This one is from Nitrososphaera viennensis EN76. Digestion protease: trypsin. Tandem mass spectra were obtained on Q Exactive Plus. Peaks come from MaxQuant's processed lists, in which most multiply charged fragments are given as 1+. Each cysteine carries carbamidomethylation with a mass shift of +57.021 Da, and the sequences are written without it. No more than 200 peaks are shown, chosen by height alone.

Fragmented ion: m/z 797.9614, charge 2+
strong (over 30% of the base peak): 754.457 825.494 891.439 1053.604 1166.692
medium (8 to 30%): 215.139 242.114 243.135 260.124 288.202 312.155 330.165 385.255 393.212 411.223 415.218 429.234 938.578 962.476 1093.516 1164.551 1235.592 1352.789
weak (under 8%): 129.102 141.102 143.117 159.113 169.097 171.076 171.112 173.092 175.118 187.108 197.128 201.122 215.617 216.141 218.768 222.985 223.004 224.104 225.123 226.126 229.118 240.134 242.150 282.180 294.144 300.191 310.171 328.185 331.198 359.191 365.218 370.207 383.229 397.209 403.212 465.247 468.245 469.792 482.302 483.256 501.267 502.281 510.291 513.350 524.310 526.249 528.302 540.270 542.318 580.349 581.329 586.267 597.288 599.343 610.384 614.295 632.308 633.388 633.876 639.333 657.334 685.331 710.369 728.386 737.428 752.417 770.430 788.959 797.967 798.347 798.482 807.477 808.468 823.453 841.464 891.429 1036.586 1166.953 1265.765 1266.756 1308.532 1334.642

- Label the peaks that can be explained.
  y1 = 175.118, y2 = 288.202, y3 = 385.255, y4 = 513.350, y7 = 754.457, y8 = 825.494, y9 = 938.578, y9++ = 469.792, y10 = 1053.604, y11 = 1166.692, y12 = 1265.765, y12++ = 633.388, y13 = 1352.789, b2 = 243.135, b3 = 330.165, b4 = 429.234, b5 = 542.318, b7 = 770.430, b8 = 841.464, y7-NH3 = 737.428, y8-H2O = 807.477, y8-NH3 = 808.468, y10-NH3 = 1036.586, b2-H2O = 225.123, b3-H2O = 312.155, b4-H2O = 411.223, b5-H2O = 524.310, b6-H2O = 639.333, b7-H2O = 752.417, b8-H2O = 823.453, a2 = 215.139, precursor-H2O++ = 788.959, precursor++ = 797.967, internal AP-CO = 141.102, internal SV-CO = 159.113, internal AP = 169.097, internal SV = 187.108, internal IS = 201.122, internal PGS-H2O = 224.104, internal LD = 229.118, internal PGS = 242.114, internal LAP = 282.180, internal ISV = 300.191, internal VLD = 328.185, internal PGSK = 370.207, internal DLAP = 397.209, internal SVLD = 415.218, internal PGSKPI = 580.349, a2 13C = 216.141, b2-H2O 13C = 226.126

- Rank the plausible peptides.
  1. EISVLDLAPGSKPIR 0.99

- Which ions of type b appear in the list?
  b2, b3, b4, b5, b7 and b8.